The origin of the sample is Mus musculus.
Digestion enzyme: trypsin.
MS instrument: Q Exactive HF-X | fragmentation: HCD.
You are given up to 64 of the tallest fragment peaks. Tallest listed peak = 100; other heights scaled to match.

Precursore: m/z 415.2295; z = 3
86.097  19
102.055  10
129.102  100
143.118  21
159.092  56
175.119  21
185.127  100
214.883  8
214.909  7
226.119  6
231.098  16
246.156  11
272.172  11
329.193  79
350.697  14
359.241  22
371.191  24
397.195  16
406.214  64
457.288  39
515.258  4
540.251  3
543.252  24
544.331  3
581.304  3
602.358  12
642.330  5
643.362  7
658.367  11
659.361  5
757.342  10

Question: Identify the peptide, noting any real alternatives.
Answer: ARGEEVDKLAR
Probability: 0.99

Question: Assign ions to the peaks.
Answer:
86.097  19 imm(L/I)
102.055  10 imm(E)
129.102  100 unassigned
143.118  21 unassigned
159.092  56 unassigned
175.119  21 y1
185.127  100 unassigned
214.883  8 unassigned
214.909  7 unassigned
226.119  6 unassigned
231.098  16 unassigned
246.156  11 y2
272.172  11 unassigned
329.193  79 unassigned
350.697  14 unassigned
359.241  22 y3
371.191  24 unassigned
397.195  16 unassigned
406.214  64 unassigned
457.288  39 unassigned
515.258  4 a5
540.251  3 unassigned
543.252  24 b5
544.331  3 unassigned
581.304  3 unassigned
602.358  12 y5
642.330  5 unassigned
643.362  7 unassigned
658.367  11 unassigned
659.361  5 unassigned
757.342  10 b7

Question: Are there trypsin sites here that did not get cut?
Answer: 2 (after R2 and K8).

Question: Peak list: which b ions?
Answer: b5 and b7.

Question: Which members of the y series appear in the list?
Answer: y1, y2, y3 and y5.

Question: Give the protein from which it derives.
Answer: Pre-mRNA-splicing factor CWC22 homolog (Cwc22, Q8C5N3), residues 730 to 740; the same sequence is also encoded elsewhere (other genes: 3).